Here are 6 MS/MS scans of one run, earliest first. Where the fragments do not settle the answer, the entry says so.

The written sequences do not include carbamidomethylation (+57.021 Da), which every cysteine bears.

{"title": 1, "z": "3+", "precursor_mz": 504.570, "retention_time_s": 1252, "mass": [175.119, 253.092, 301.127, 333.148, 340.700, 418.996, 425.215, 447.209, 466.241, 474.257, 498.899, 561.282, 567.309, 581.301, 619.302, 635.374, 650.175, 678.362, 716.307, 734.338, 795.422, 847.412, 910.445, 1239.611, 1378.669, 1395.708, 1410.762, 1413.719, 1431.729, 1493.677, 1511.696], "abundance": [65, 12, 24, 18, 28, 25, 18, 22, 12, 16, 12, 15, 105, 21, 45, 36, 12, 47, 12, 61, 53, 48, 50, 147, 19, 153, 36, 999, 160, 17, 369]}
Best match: GRRNT[Phospho]LDDTLDR
P(correct): 90%
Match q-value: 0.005
Peak labels: y1 = 175.119; y5 = 619.302; y6 = 734.338; y7 = 847.412; b5++ = 333.148; b7++ = 447.209; y6-H2O = 716.307; b5-H3PO4 = 567.309; b6-H3PO4++ = 340.700; b7-H3PO4 = 795.422; b8-H3PO4 = 910.445; b11-H3PO4 = 1239.611; parent-NH3+++ = 498.899; parent = 1511.696

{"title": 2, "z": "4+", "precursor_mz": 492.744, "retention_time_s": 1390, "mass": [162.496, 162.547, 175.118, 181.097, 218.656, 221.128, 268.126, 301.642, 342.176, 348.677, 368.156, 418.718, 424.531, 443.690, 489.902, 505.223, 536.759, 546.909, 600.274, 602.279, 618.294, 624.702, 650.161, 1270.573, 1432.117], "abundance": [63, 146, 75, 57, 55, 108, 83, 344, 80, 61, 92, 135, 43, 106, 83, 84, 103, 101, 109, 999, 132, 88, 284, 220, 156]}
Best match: none found

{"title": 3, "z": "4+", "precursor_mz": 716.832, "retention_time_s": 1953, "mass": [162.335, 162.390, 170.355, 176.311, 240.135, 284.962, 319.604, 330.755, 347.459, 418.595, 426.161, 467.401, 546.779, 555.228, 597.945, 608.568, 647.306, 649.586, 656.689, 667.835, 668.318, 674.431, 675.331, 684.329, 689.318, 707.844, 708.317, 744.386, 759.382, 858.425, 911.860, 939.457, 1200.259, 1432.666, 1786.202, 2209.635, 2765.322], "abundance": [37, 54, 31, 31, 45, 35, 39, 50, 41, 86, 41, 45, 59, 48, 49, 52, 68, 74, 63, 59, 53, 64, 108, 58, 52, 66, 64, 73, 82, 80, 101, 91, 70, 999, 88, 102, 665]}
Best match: no reliable match

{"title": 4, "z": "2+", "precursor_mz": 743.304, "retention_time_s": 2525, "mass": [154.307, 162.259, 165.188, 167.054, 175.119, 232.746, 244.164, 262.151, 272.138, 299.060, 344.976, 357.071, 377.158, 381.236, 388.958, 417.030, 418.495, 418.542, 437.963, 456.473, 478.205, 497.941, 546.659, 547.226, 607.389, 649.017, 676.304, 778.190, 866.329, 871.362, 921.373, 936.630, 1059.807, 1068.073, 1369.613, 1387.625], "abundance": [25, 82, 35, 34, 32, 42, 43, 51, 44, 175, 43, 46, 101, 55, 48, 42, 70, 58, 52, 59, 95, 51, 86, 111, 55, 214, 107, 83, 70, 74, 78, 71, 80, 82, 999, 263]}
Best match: [Gln->pyro-Glu]-QQHTSYSS[Phospho]LESR
P(correct): 30%
Also possible: [Gln->pyro-Glu]-QQHTSYS[Phospho]SLESR [25%]; [Gln->pyro-Glu]-QQHTSY[Phospho]SSLESR [15%]; [Gln->pyro-Glu]-QQHTS[Phospho]YSSLESR [15%]; something else [15%]
Positional isomers that this scan does not fully resolve.
Peak labels (top candidate): y1 = 175.119; y2 = 262.151; y7 = 921.373; b3 = 377.158; b4 = 478.205; b5-H2O = 547.226

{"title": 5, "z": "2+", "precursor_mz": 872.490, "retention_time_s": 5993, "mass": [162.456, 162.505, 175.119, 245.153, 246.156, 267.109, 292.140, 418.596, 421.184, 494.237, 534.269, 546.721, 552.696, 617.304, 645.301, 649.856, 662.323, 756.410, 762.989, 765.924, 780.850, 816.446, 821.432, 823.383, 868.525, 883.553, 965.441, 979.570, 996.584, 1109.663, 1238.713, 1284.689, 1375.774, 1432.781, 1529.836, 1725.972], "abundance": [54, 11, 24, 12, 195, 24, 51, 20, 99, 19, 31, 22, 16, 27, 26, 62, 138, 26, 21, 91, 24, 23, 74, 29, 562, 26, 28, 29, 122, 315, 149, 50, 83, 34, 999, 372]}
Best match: unknown

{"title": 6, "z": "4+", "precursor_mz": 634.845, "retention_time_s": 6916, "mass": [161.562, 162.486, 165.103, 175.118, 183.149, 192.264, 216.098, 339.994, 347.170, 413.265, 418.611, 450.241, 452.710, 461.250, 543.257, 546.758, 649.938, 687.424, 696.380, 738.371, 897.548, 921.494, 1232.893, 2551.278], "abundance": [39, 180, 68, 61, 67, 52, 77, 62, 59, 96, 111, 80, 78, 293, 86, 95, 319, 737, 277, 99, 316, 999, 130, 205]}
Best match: KIQFAVPLFQSQLDPQAAEHIR
P(correct): 60%
Also possible: something else [40%]
Peak labels: y1 = 175.118; y6 = 696.380; y8 = 921.494; y8++ = 461.250; b6 = 687.424; b8 = 897.548; y13-NH3++ = 738.371; int. QS = 216.098; int. QFA = 347.170

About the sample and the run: The sample analysed here came from Carassius carassius. The sample: material: brain; extract: phosphopeptides (TiO2 enrichment). Proteolysis: trypsin. The instrument used was Q Exactive.